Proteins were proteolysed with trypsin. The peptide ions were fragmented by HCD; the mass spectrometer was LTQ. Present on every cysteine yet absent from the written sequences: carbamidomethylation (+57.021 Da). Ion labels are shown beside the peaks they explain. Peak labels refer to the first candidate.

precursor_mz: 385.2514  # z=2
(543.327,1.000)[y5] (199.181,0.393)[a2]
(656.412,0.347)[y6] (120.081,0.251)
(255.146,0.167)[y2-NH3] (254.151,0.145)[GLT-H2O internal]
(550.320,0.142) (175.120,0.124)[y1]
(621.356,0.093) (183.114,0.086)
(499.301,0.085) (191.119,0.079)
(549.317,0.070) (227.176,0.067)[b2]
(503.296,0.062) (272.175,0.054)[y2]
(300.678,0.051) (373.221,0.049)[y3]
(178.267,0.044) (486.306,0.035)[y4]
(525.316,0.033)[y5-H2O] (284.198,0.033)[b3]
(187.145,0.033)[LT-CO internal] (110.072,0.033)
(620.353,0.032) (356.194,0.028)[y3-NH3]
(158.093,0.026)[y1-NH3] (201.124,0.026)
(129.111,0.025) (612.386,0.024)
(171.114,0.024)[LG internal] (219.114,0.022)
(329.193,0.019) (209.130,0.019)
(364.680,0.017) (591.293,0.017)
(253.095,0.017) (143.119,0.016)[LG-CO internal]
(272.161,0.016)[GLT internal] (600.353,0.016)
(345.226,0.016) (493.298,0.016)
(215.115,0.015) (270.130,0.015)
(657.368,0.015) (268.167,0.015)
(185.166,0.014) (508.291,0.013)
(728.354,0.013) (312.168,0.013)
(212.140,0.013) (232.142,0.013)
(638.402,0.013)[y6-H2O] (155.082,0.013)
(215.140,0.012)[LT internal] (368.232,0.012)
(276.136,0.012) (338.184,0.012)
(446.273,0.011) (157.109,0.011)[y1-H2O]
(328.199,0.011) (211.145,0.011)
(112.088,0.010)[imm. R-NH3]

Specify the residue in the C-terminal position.
R (arginine).

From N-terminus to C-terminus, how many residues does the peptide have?
The peptide has 7 residues.

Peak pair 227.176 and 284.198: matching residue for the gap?
Observed difference: 57.022. Matching residue: glycine (G). Residue mass: 57.021.

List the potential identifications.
{"ILGLTPR": "secure, 99%"}

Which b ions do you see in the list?
b2 and b3.

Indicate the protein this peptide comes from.
Nif-specific regulatory protein (nifA, P54931), residues 562 to 568.

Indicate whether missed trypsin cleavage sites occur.
Zero.

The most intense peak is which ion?
The peak at m/z 543.327 is y5: the last 5 residues (GLTPR), charge 1+.